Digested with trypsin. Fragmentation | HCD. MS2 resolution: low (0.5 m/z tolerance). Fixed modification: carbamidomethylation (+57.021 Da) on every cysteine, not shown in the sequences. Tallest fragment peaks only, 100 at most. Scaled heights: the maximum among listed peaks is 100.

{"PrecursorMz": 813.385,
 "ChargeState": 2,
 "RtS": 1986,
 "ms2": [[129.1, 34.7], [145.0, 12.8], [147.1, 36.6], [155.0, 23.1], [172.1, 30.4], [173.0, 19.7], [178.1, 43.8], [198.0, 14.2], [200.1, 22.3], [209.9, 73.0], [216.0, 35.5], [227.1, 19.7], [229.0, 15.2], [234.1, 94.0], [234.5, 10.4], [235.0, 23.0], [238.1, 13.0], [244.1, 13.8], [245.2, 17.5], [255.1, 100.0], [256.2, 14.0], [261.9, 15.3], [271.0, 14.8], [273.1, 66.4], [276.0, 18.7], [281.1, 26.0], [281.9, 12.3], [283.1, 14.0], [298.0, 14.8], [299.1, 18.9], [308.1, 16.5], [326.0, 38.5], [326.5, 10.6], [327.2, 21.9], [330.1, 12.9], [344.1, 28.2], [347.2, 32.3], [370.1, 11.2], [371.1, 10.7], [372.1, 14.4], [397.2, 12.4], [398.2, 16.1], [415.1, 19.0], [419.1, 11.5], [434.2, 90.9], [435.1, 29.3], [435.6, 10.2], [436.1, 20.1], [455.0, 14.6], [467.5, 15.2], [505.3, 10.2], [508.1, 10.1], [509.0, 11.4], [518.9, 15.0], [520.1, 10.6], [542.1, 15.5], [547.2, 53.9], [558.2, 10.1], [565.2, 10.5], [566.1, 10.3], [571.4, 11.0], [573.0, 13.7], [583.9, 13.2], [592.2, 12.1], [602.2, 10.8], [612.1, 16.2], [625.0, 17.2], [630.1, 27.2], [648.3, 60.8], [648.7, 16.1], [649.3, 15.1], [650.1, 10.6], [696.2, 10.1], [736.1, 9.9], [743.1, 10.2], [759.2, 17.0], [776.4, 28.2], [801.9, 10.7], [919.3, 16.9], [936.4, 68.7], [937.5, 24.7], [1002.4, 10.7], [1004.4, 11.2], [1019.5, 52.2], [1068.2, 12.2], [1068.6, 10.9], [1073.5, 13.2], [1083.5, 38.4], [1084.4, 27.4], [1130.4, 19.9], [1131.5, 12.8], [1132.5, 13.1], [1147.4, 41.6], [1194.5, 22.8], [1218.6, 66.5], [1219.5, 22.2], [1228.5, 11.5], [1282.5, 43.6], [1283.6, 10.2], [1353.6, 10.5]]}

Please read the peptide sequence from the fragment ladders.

Since the precursor at m/z 813.385 has charge 2+, its neutral mass is 1624.755 Da.

y fragments, read from the C-terminus, starting with one water and one proton (19.018):
y1 147.1: +128.1 = K/Q
y2 234.1: +87.0 = S
y3 347.2: +113.1 = L/I
y4 434.2: +87.0 = S
y5 547.2: +113.0 = L/I
y6 648.3: +101.1 = T
y7 776.4: +128.1 = K/Q
y8 936.4: +160.0 = C(+57.02)
y9 1083.5: +147.1 = tentatively F, or M(+15.99)
y11 1282.5: +199.0 = a gap that may be A + K/Q (this step gives no order)
y12 1353.6: +71.1 = A
MH+ - last y ion: 272.2 = a gap (residues unknown)

For the b series, read from the N-terminus and start from a proton (1.007):
b2 172.1: +171.1 = a gap that may be G + N (this step gives no order)
b3 273.1: +101.0 = T
b4 344.1: +71.0 = A
b5 415.1: +71.0 = A

Across the two ladders, b 415.1 to the complement of y 1083.5: 128.2 = K/Q

Reading, N- to C-terminus: [gap 171.1]TAA(K/Q)[gap 147.1]C(K/Q)TLSLS(K/Q) (unresolved stretches are given as masses). Each L may be isoleucine.

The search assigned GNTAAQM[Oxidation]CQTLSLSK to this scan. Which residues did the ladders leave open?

GN accounts for the 171.1 gap (calc. 171.064).
M[Oxidation] accounts for the 147.1 gap (calc. 147.035).
Peptide mass: 1624.755 Da (calculated).

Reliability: 99%
Peak annotations:
129.1 → y1-H2O
147.1 → y1
155.0 → b2-NH3
172.1 → b2
216.0 → y2-H2O
234.1 → y2
255.1 → b3-H2O
273.1 → b3
326.0 → b4-H2O
344.1 → b4
347.2 → y3
397.2 → b5-H2O
398.2 → b5-NH3
415.1 → b5
434.2 → y4
435.1 → y4 13C
547.2 → y5
648.3 → y6
776.4 → y7
936.4 → y8
937.5 → y8 13C
1083.5 → y9
1084.4 → y9 13C
1194.5 → y10-NH3
1282.5 → y11
1283.6 → y11 13C
1353.6 → y12